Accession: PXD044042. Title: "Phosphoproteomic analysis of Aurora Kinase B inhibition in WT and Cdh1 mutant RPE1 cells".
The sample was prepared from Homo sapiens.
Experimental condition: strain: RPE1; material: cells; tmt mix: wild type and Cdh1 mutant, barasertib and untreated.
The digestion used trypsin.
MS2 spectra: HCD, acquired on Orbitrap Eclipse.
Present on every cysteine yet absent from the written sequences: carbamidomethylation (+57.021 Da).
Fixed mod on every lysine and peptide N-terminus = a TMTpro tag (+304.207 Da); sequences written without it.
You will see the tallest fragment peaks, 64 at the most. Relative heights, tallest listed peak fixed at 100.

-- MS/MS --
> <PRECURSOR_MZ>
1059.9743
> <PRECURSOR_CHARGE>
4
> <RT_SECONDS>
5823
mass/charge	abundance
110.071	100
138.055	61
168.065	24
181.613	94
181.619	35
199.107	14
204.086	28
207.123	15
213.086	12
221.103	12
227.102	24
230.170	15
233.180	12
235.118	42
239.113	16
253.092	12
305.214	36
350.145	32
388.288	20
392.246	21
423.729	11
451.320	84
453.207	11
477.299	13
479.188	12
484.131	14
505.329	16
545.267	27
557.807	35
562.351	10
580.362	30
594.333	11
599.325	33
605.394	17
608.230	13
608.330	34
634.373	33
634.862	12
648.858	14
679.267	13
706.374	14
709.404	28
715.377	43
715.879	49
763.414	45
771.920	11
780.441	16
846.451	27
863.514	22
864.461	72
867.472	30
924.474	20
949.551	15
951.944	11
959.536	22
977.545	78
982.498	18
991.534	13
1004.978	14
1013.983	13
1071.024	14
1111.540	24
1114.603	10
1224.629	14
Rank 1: SLEETLHTVDLS[Phospho]S[Phospho]DDDLPHDEEALEDSAEEK
Estimated probability: 0.70
Next best: SLEETLHT[Phospho]VDLSS[Phospho]DDDLPHDEEALEDSAEEK (confidence 0.15); SLEETLHT[Phospho]VDLS[Phospho]SDDDLPHDEEALEDSAEEK (confidence 0.15)
Species: Homo sapiens
Neutral mass: 4235.868 Da
Annotation, assuming the first: H immonium 110.07, y1 451.32, b6 977.55, b5 864.46, b10++ isotope 715.88, b4 763.41, b10++ 715.38, int(PH) 235.12, whole tag 305.21, b7++ 557.81, b8++ 608.33, b3 634.37, b8-H2O++ 599.33, int(PHD) 350.15, y2 580.36, y5 867.47, y3 709.40, b5-H2O 846.45, y7 1111.54, b6-H2O 959.54, b1 392.25, y6 982.50, int(HT) 239.11, b2 505.33, y4 780.44, int(PH-CO) 207.12, a6 949.55, y8 1224.63, b10-H2O++ 706.37, b9-H2O++ 648.86, int(PHDEEA) 679.27, int(PHDEE) 608.23, int(PHDE) 479.19, int(HT-H2O) 221.10, int(HD) 253.09, int(HTVD) 453.21, y14++ 951.94, b11++ 771.92, y2-H2O 562.35, b7 1114.60